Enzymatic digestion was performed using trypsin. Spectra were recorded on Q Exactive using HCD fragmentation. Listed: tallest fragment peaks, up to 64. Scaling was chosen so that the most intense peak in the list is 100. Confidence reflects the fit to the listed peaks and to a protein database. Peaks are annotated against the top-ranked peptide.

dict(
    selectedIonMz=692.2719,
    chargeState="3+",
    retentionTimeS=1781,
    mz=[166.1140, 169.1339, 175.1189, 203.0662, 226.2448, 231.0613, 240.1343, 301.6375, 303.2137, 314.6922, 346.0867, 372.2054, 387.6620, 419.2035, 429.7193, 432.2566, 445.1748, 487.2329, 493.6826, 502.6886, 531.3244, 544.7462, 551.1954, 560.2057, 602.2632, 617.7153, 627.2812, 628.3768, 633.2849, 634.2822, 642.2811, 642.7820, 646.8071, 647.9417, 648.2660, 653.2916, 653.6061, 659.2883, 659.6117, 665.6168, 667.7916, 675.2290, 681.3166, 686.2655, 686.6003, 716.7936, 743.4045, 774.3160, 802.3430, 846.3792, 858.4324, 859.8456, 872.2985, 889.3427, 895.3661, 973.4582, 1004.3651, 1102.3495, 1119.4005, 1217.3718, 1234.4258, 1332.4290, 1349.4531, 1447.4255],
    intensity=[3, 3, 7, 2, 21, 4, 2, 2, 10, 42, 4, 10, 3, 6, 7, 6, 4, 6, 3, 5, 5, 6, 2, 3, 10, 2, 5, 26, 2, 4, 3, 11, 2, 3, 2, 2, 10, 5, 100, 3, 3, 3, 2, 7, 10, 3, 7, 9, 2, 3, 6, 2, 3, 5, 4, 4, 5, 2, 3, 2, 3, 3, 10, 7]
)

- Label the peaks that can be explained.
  {"659.6117": "precursor-H3PO4³⁺", "314.6922": "y5²⁺", "628.3768": "y5", "686.6003": "precursor-NH3³⁺", "1349.4531": "b13-H3PO4", "303.2137": "y2", "602.2632": "y10²⁺", "372.2054": "y6²⁺", "774.3160": "b8-H3PO4", "175.1189": "y1", "743.4045": "y6", "429.7193": "y7²⁺", "686.2655": "precursor-H2O³⁺", "1447.4255": "b13", "544.7462": "y9²⁺", "432.2566": "y3", "858.4324": "y7", "487.2329": "y8²⁺", "419.2035": "b3", "531.3244": "y4", "502.6886": "b10-H3PO4²⁺", "889.3427": "b9-H3PO4", "659.2883": "b7-H3PO4", "1004.3651": "b10-H3PO4", "231.0613": "internal DD", "445.1748": "b9-H3PO4²⁺", "346.0867": "internal DDD", "973.4582": "y8", "560.2057": "b11-H3PO4²⁺", "1234.4258": "b12-H3PO4", "387.6620": "b8-H3PO4²⁺", "872.2985": "b8", "716.7936": "y13²⁺", "675.2290": "b13-H3PO4²⁺", "1119.4005": "b11-H3PO4", "301.6375": "b6-H3PO4²⁺", "203.0662": "internal DD-CO", "1217.3718": "b11", "1102.3495": "b10", "617.7153": "b12-H3PO4²⁺"}

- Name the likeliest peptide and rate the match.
  RFDGS[Phospho]GGDDDDDDPVEKR [very strong, 99%]

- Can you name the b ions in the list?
  b3, b8, b10, b11 and b13.

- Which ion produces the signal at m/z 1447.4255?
  The ion at m/z 1447.4255 is b13, corresponding to the first 13 residues (RFDGSGGDDDDDD), charge 1+.